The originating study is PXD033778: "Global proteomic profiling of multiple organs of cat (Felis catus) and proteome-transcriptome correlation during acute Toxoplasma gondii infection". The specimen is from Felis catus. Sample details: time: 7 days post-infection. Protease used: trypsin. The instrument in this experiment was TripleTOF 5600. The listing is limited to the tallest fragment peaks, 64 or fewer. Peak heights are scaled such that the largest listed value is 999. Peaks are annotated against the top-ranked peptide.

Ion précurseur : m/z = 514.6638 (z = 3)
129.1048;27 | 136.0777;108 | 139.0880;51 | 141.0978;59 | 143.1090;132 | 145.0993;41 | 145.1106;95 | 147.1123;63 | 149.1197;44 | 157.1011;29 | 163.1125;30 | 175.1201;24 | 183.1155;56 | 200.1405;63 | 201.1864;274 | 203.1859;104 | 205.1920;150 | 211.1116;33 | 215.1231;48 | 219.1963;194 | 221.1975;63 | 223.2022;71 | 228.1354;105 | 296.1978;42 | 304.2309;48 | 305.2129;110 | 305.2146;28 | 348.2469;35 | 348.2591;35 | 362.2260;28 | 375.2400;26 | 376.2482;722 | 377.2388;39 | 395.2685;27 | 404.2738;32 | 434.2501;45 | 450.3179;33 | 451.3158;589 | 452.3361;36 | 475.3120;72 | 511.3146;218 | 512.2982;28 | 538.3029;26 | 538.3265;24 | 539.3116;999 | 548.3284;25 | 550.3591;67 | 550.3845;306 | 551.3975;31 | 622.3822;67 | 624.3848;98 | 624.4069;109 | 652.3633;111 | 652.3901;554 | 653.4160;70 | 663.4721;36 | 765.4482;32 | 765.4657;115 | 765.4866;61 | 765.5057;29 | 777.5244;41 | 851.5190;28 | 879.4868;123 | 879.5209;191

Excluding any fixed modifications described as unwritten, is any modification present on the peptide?
Yes. The peptide carries the following: an iTRAQ 8-plex tag on the N-terminus and an iTRAQ 8-plex tag on K8.

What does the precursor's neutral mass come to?
Evaluating 3 × (m/z − 1.00728) gives 1540.970 Da.

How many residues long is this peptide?
Its length is 8 residues.

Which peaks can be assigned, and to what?
451.3158 y1, 550.3845 y2, 663.4721 y3, 376.2482 b1, 539.3116 b2, 652.3901 b3, 765.4866 b4, 879.5209 b5, 511.3146 a2, 624.4069 a3, 200.1405 internal LN-CO, 228.1354 internal LN, 136.0777 imm. Y, 305.2129 intact tag

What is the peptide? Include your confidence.
#1 [iTRAQ8plex]-AYILNLVK[iTRAQ8plex] | high

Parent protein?
T-complex protein 1 subunit delta (CCT4, A0ABI7VRY6), residues 370 to 377.

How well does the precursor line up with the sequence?
We calculate m/z 514.6674, so the error is -6.9 ppm.

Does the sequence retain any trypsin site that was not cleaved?
No missed sites.

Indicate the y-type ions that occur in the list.
y1, y2 and y3.